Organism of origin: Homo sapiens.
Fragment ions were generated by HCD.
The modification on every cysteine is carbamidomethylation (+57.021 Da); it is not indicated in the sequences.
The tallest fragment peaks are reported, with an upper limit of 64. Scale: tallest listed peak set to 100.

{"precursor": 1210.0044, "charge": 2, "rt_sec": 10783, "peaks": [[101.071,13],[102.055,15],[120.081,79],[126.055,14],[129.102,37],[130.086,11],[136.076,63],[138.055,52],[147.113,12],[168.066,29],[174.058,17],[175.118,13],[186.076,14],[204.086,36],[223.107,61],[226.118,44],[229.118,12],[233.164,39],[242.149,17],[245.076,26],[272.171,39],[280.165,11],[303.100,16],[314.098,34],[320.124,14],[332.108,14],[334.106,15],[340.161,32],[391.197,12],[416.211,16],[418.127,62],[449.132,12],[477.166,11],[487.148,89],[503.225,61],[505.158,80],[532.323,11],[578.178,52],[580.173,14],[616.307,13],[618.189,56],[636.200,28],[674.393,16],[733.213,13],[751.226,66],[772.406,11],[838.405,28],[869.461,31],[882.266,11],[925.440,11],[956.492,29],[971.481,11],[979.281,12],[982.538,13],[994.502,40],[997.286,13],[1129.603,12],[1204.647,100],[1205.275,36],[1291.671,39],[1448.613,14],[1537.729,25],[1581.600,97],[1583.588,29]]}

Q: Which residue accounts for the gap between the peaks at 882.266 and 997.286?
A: Gap: 115.020 | Match: aspartate (D) | Residue mass: 115.027

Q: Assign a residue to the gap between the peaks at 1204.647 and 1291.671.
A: The gap comes to 87.024. The residue that fits is serine (S), residue mass 87.032.

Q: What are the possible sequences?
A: [+42.0106]-MEDSMDMDMSPLRPQNYLFG [0.99]

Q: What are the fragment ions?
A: 1204.65 = y10, 1581.60 = b13, 487.15 = b4-H2O, 505.16 = b4, 120.08 = imm(F), 751.23 = b6, 136.08 = imm(Y), 418.13 = b3, 223.11 = y2, 503.23 = internal PQNY, 618.19 = b5-H2O, 226.12 = internal PQ, 994.50 = y8, 1291.67 = y11, 314.10 = internal EDS-H2O, 340.16 = internal PQN, 636.20 = b5, 838.41 = y7, 245.08 = internal ED, 1537.73 = y13, 174.06 = b1, 303.10 = b2, 102.06 = imm(E), 334.11 = internal DSM, 332.11 = internal EDS, 101.07 = imm(Q), 733.21 = b6-H2O, 997.29 = b8, 616.31 = internal PQNYL, 391.20 = internal NYL, 449.13 = internal DSMD, 979.28 = b8-H2O, 882.27 = b7, 477.17 = a4

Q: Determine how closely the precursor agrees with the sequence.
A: The mass error is -2.4 ppm, as the calculated m/z is 1210.0073.

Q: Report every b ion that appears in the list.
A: b1, b2, b3, b4, b5, b6, b7, b8 and b13.

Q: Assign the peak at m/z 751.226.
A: Peak at m/z 751.226, assigned b6: the first 6 residues (MEDSMD), charge 1+.